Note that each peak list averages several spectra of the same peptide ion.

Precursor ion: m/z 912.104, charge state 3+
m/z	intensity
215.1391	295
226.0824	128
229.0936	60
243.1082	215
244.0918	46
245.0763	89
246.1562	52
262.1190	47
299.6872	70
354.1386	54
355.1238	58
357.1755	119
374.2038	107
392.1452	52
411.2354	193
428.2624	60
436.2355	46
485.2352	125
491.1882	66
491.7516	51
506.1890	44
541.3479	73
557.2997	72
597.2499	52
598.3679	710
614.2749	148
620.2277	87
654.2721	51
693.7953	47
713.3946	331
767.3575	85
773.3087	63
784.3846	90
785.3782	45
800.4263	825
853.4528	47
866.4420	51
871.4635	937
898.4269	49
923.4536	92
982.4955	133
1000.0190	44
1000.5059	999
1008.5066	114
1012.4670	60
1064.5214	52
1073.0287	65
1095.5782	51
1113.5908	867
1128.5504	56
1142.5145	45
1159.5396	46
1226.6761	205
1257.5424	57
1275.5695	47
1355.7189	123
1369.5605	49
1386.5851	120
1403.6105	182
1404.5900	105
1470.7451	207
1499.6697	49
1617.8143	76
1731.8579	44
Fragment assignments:
357.18 → b3 +IEN
485.24 → b4 +Q
614.27 → b5 +E
784.38 → b7 +GL
898.43 → b8 +N
1012.47 → b9 +N
1159.54 → b10 +F
1403.61 → b12 +DE
597.25 → b5-17
654.27 → b6-17
767.36 → b7-17
1142.51 → b10-17
1257.54 → b11-17
1386.59 → b12-17
1499.67 → b13-17
215.14 → a2
392.15 → int(FDE)
491.19 → int(NNFD)
506.19 → int(NFDE)
785.38 → b7+i
Proposed sequence: IENQEGLNNFDEILEASDGIMVARG
Confidence: good
PTMs: none
Calculated mass: 2733.2916 Da
Bonds covered: 8 of 24
Protein's organism: Escherichia coli
Residues the ladder does not order: I1-N3, G6-L7, D11-E12, I13-G25

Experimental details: The origin of the sample is Escherichia coli. For these spectra the fragmentation method was HCD.